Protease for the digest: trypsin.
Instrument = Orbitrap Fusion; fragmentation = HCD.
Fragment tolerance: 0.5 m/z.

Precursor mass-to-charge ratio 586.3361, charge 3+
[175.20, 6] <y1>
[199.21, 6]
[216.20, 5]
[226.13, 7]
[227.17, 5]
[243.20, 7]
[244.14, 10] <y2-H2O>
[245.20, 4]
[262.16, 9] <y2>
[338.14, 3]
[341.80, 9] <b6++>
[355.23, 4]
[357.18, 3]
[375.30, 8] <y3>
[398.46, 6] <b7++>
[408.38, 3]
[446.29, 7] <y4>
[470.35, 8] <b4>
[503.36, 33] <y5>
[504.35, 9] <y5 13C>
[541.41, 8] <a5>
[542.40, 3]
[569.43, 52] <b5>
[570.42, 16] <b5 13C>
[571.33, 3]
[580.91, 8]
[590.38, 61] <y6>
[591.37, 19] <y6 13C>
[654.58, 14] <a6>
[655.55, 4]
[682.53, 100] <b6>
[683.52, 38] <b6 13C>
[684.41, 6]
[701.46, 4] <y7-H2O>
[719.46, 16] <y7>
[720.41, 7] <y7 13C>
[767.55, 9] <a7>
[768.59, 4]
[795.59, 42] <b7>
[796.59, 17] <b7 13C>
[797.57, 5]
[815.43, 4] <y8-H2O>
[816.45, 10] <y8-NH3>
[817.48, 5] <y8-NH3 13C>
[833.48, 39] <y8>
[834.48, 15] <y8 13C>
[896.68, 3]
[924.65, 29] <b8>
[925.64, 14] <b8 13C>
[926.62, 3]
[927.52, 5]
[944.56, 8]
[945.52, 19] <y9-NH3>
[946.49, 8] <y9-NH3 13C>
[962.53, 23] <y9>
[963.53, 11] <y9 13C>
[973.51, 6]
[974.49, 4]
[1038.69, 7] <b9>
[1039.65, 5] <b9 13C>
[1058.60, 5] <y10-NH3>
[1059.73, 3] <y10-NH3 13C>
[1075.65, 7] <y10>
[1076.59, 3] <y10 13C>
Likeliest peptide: RILSVLLENESGALSR
Certainty: 0.99
Monoisotopic mass: 1755.9843 Da; Explained intensity: 87%; Backbone bonds with an ion: 12 of 15; Measured neutral mass: 1755.986 Da